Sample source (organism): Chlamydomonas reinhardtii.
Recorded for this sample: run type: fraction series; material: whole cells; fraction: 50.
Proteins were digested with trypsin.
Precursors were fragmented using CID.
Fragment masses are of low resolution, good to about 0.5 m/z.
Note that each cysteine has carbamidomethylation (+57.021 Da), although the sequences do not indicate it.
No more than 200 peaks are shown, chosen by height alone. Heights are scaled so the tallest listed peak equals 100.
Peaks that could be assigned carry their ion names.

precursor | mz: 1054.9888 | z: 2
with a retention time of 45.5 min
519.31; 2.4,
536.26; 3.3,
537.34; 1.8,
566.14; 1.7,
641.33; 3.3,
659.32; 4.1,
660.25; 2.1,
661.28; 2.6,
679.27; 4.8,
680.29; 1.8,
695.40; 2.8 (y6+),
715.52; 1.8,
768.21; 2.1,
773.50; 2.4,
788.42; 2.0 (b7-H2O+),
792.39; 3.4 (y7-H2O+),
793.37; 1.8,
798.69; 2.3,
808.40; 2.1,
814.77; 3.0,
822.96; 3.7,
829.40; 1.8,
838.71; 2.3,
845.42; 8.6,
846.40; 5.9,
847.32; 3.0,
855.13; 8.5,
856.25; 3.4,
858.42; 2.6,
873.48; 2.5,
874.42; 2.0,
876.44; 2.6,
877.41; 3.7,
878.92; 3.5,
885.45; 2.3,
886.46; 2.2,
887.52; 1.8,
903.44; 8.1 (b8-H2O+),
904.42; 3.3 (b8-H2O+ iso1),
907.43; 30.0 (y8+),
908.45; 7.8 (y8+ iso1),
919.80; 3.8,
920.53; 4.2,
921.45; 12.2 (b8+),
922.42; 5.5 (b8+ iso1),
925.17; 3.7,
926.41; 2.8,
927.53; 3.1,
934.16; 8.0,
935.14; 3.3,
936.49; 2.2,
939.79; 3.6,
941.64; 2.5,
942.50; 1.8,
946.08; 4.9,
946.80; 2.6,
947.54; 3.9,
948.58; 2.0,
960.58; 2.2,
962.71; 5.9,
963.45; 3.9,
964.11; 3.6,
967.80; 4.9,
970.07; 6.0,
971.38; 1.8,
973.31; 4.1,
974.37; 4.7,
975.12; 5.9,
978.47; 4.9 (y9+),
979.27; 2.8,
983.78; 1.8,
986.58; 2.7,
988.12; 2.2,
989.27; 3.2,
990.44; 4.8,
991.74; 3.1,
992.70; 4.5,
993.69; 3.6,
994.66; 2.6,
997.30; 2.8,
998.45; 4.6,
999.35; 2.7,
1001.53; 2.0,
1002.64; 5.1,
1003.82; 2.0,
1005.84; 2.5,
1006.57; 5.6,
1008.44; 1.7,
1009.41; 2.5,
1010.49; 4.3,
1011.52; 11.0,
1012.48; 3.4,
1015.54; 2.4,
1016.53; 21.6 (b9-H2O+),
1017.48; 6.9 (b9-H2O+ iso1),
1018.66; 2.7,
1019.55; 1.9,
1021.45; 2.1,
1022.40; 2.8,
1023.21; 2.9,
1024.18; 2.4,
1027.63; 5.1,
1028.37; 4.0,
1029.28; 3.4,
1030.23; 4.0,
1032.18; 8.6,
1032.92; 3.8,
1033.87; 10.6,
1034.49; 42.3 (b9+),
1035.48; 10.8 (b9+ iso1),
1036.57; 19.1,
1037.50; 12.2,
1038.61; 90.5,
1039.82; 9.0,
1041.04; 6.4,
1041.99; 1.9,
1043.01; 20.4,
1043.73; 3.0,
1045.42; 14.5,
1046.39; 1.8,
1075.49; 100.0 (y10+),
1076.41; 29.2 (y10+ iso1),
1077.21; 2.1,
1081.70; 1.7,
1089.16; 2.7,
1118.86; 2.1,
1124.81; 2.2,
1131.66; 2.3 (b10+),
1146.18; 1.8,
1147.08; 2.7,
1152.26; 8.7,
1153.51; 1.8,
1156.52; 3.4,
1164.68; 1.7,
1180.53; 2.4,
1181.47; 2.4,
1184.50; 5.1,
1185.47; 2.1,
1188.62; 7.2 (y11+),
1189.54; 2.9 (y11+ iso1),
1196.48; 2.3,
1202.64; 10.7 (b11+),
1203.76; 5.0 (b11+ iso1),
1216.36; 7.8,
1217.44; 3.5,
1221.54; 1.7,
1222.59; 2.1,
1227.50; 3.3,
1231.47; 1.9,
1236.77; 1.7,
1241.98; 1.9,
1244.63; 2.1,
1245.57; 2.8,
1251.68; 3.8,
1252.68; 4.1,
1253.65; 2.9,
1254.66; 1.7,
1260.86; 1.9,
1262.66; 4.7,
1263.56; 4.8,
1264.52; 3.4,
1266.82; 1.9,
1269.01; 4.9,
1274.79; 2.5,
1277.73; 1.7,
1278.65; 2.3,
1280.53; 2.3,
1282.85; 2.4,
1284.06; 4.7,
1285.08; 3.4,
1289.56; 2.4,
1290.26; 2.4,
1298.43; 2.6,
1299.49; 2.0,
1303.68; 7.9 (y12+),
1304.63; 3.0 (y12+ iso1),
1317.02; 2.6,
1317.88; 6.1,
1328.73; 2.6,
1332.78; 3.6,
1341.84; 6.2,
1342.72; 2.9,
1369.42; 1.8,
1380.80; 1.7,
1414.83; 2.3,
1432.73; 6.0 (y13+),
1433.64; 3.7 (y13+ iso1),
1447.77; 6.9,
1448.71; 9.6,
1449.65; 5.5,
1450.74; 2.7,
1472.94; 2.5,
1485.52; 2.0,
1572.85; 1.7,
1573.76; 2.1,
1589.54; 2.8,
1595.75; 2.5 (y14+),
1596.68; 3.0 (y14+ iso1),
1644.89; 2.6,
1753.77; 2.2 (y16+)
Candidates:
1. EIIGTYEDIPAPDM(ox)NTDAK, almost certain
Modifications: oxidation on M14; Formula: C90H141N21O35S; Calculated mass: 2107.9620 Da; Mass error: +0.5 ppm; Intensity explained: 33%; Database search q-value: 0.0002; Protein's organism: Chlamydomonas reinhardtii